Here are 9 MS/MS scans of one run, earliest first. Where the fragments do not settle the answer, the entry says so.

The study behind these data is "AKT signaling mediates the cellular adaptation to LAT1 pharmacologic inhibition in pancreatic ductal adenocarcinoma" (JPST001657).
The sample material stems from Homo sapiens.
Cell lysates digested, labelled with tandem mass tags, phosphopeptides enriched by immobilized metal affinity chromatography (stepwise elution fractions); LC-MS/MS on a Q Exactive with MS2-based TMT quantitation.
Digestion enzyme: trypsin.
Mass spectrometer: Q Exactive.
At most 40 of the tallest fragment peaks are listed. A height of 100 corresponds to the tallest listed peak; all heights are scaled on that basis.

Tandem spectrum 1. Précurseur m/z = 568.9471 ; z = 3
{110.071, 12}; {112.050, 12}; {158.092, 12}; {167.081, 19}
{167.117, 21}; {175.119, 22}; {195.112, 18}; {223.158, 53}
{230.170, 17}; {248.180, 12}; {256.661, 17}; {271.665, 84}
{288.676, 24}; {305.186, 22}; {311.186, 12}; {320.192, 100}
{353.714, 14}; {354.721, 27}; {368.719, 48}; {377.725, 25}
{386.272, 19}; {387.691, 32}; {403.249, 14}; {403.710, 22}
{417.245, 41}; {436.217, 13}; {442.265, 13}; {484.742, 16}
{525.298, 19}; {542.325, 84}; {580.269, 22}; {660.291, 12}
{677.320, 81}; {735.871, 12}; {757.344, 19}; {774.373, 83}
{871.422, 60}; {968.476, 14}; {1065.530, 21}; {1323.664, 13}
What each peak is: 320.192 (b4-H3PO4^2) | 542.325 (b3-H3PO4) | 271.665 (b3-H3PO4^2) | 774.373 (y8) | 677.320 (y7) | 871.422 (y9) | 368.719 (b5-H3PO4^2) | 417.245 (b6-H3PO4^2) | 387.691 (y8^2) | 580.269 (y6) | 175.119 (y1) | 167.117 (internal-PP-CO) | 1065.530 (y11) | 757.344 (y8-NH3) | 386.272 (b1) | 195.112 (internal-PP) | 230.170 (tag ion) | 484.742 (y10^2) | 968.476 (y10) | 436.217 (y4) | 158.092 (y1-NH3) | 660.291 (y13^2)
Putative peptide: (+229.16)-RSS(+79.97)PPPPPSGSSSR (prob. 90%); else (+229.16)-RS(+79.97)SPPPPPSGSSSR (prob. 5%)
Formula: C65[13C]4H115N21[15N]O26P | Precursor error: -0.0 ppm | Observed mass: 1703.819 Da

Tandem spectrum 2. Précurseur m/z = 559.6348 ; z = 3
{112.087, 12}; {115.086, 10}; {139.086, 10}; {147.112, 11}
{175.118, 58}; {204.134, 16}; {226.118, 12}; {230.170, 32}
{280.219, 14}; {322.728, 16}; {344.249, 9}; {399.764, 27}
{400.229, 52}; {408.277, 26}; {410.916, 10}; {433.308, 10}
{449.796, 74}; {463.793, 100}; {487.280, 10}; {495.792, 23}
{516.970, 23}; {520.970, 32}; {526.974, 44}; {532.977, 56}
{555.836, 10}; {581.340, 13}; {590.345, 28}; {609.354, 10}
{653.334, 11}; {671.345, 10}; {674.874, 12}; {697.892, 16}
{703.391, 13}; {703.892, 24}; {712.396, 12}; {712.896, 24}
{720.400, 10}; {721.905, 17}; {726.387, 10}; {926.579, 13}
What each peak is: 463.793 (b5^2) | 175.118 (y1) | 400.229 (y3) | 526.974 (parent-H3PO4^3) | 230.170 (tag ion) | 590.345 (b8-H3PO4^2) | 399.764 (b4^2) | 322.728 (b2^2) | 926.579 (b5) | 112.087 (Imm-R-NH3) | 653.334 (y6-H3PO4) | 555.836 (b7^2)
Putative peptide: (+229.16)-K(+229.16)GPGQPSS(+79.97)PQR (prob. 95%)
Formula: C63[13C]8H120N19[15N]2O23P | Precursor error: +0.8 ppm | Observed mass: 1675.883 Da

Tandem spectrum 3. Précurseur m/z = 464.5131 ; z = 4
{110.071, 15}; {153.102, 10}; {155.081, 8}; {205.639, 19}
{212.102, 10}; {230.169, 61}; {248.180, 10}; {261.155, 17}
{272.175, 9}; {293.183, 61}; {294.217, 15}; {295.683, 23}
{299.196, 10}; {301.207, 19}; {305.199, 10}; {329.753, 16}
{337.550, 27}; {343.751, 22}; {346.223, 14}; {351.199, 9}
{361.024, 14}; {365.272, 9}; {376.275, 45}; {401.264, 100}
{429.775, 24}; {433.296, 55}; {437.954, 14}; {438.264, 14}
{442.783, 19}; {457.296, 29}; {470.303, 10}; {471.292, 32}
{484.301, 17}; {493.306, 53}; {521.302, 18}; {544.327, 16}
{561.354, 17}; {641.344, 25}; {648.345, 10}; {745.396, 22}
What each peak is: 401.264 (b3^2) | 230.169 (tag ion) | 433.296 (y2) | 493.306 (b5-H3PO4^2) | 376.275 (y1) | 343.751 (b2^2) | 442.783 (b4-H3PO4^2) | 561.354 (y3) | 544.327 (y3-NH3) | 294.217 (b1^2)
Putative peptide: (+229.16)-K(+229.16)VDT(+79.97)TPNQGK(+229.16) (prob. 70%); else (+229.16)-K(+229.16)VDTT(+79.97)PNQGK(+229.16) (prob. 30%)
Observed mass: 1854.023 Da

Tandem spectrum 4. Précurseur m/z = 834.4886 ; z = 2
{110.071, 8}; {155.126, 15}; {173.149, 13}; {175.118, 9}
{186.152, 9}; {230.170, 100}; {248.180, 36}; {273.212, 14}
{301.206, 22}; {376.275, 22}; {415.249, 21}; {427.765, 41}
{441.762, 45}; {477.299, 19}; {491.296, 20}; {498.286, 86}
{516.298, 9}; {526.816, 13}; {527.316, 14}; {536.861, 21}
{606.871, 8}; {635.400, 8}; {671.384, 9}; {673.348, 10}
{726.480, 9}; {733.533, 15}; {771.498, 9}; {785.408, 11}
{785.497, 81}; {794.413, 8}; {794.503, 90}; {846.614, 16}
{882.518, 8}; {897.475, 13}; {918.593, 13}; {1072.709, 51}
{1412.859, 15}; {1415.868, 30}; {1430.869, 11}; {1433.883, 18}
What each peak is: 230.170 (tag ion) | 498.286 (b3-H3PO4) | 785.497 (parent-H3PO4^2) | 1072.709 (y5) | 301.206 (b1) | 376.275 (y1) | 536.861 (y5^2) | 415.249 (b2) | 846.614 (y3) | 733.533 (y2) | 273.212 (a1) | 635.400 (y7-H3PO4^2)
Putative peptide: (+229.16)-ANT(+79.97)PELK(+229.16)K(+229.16) (prob. 99%)
Formula: C63[13C]12H130N14[15N]3O22P | Precursor error: -0.1 ppm | Observed mass: 1666.963 Da

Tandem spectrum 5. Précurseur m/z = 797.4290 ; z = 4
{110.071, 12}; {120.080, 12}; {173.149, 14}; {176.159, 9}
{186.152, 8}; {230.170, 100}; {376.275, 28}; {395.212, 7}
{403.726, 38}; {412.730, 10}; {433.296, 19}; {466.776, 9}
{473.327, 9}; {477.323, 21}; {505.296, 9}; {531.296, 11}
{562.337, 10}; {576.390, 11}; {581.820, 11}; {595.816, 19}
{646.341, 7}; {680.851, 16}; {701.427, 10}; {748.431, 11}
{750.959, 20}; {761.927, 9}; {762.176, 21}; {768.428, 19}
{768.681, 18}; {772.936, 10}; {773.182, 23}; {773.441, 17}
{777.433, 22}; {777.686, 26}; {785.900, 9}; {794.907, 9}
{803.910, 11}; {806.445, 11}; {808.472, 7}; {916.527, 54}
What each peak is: 230.170 (tag ion) | 916.527 (y6) | 376.275 (y1) | 773.182 (parent-H3PO4^4+i) | 477.323 (y2) | 750.959 (y10^2) | 595.816 (b6^2) | 680.851 (b8-H3PO4^2) | 531.296 (b5^2) | 576.390 (y3) | 772.936 (parent-H3PO4^4) | 701.427 (y9^2) | 466.776 (b4^2) | 794.907 (b10-H3PO4^2) | 808.472 (y11^2) | 646.341 (b7^2)
Putative peptide: (+229.16)-ESK(+229.16)EEETS(+79.97)IDVAGK(+229.16)PNEVTK(+229.16) (prob. 90%); else (+229.16)-ESK(+229.16)EEET(+79.97)SIDVAGK(+229.16)PNEVTK(+229.16) (prob. 5%)
Formula: C123[13C]16H233N28[15N]4O49P | Precursor error: -0.3 ppm | Observed mass: 3185.687 Da

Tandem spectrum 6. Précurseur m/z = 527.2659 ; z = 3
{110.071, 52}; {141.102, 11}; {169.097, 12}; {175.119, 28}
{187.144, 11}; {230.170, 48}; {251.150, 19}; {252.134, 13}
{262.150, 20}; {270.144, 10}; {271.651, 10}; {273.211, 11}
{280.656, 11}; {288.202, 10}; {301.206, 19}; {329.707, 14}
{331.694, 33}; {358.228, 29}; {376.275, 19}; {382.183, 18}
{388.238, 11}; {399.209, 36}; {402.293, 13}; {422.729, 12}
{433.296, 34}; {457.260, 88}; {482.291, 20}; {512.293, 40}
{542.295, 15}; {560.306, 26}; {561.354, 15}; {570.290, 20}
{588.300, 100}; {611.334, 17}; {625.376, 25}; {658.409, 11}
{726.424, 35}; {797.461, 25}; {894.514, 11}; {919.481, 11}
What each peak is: 588.300 (b4-H3PO4) | 457.260 (b3-H3PO4) | 110.071 (Imm-H) | 230.170 (tag ion) | 512.293 (y4) | 399.209 (y3) | 726.424 (y6) | 175.119 (y1) | 797.461 (y7) | 625.376 (y5) | 262.150 (y2) | 251.150 (internal-LH) | 301.206 (b1) | 382.183 (y3-NH3) | 252.134 (internal-PAT-H2O) | 169.097 (internal-PA) | 388.238 (b2) | 894.514 (y8) | 141.102 (internal-PA-CO) | 273.211 (a1) | 270.144 (internal-PAT)
Putative peptide: (+229.16)-ASS(+79.97)MPATLLHSR (prob. 98%)
Formula: C61[13C]4H112N18[15N]O22PS | Precursor error: -2.1 ppm | Observed mass: 1578.776 Da

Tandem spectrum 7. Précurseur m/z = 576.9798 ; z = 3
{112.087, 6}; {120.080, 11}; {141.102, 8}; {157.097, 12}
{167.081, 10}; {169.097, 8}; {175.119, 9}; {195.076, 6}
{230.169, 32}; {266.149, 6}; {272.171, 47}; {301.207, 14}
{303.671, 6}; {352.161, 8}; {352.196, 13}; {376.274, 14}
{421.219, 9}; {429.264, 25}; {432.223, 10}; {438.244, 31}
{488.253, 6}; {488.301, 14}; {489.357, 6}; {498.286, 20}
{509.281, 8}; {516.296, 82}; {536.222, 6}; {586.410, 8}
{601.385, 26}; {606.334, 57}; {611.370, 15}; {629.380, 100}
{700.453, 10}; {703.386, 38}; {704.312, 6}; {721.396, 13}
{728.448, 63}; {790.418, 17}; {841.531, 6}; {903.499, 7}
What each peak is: 629.380 (b4) | 516.296 (b3) | 728.448 (b5) | 606.334 (y6-H3PO4) | 272.171 (y2) | 703.386 (y7-H3PO4) | 230.169 (tag ion) | 438.244 (y4-H3PO4) | 601.385 (a4) | 429.264 (b2) | 498.286 (b3-H2O) | 790.418 (y8-H3PO4) | 611.370 (b4-H2O) | 301.207 (b1) | 488.301 (a3) | 352.196 (y7-H3PO4^2) | 700.453 (a5) | 175.119 (y1) | 509.281 (y5-H3PO4) | 141.102 (internal-PA-CO) | 169.097 (internal-PA) | 903.499 (y9-H3PO4) | 841.531 (b6) | 536.222 (y4) | 266.149 (internal-PPA) | 704.312 (y6) | 303.671 (y6-H3PO4^2) | 112.087 (Imm-R-NH3)
Putative peptide: (+229.16)-AQSLVISPPAPS(+79.97)PR (prob. 99%)
Formula: C71[13C]4H127N19[15N]O24P | Precursor error: +0.1 ppm | Observed mass: 1727.918 Da

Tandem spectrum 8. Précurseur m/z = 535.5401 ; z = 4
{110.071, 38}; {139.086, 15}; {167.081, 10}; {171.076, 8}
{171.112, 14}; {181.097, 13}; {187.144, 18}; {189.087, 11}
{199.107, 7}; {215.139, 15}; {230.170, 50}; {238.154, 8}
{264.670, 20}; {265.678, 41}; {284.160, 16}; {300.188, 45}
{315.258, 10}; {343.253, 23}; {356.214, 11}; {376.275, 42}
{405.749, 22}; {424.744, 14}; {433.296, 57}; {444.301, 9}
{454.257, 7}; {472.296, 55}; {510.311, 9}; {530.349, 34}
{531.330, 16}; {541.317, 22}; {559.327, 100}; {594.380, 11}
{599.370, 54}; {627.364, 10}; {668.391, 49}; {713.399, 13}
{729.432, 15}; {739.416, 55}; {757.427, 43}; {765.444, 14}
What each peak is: 559.327 (b3) | 433.296 (y2) | 472.296 (b2) | 739.416 (b5-H2O) | 599.370 (y4-H3PO4) | 230.170 (tag ion) | 300.188 (y4-H3PO4^2) | 757.427 (b5) | 376.275 (y1) | 265.678 (y3^2) | 530.349 (y3) | 343.253 (b1) | 541.317 (b3-H2O) | 187.144 (internal-TL-CO) | 531.330 (a3) | 215.139 (internal-TL) | 729.432 (a5) | 171.112 (internal-PT-CO) | 181.097 (internal-PT-H2O) | 189.087 (internal-ST) | 315.258 (a1) | 444.301 (a2) | 171.076 (internal-ST-H2O) | 199.107 (internal-PT)
Putative peptide: (+229.16)-LESPTVSTLTPSS(+79.97)PGK(+229.16) (prob. 90%)
Formula: C85[13C]8H158N19[15N]2O33P | Precursor error: +1.6 ppm | Observed mass: 2138.131 Da

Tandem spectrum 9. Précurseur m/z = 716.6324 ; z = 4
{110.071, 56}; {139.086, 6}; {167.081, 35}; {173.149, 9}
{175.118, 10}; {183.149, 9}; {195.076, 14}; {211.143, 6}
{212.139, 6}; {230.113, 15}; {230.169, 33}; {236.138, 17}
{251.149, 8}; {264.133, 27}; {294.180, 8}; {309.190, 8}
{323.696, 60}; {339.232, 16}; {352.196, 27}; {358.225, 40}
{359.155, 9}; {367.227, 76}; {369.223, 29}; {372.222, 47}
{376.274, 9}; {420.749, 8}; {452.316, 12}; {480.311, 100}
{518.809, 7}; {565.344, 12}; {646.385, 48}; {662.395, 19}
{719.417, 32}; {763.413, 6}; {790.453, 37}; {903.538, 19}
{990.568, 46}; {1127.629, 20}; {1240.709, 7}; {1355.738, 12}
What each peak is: 480.311 (b2) | 367.227 (b1) | 323.696 (b4-H3PO4^2) | 110.071 (Imm-H) | 646.385 (b4-H3PO4) | 372.222 (b5-H3PO4^2) | 990.568 (y10) | 790.453 (y8) | 230.169 (tag ion) | 719.417 (y7) | 369.223 (y3) | 352.196 (y3-NH3) | 1127.629 (y11) | 903.538 (y9) | 662.395 (y6) | 339.232 (a1) | 230.113 (internal-TQ) | 1355.738 (y13) | 452.316 (a2) | 565.344 (y5) | 175.118 (y1) | 183.149 (internal-LP-CO) | 359.155 (internal-TQE) | 251.149 (internal-LH) | 294.180 (internal-PPV) | 420.749 (b6-H3PO4^2) | 1240.709 (y12) | 211.143 (internal-LP) | 763.413 (b12-H3PO4^2)
Putative peptide: (+229.16)-HLPS(+79.97)PPLTQEVDLHSIAGPPVPPR (prob. 99%)
Formula: C124[13C]4H205N33[15N]O38P | Precursor error: +0.3 ppm | Observed mass: 2862.500 Da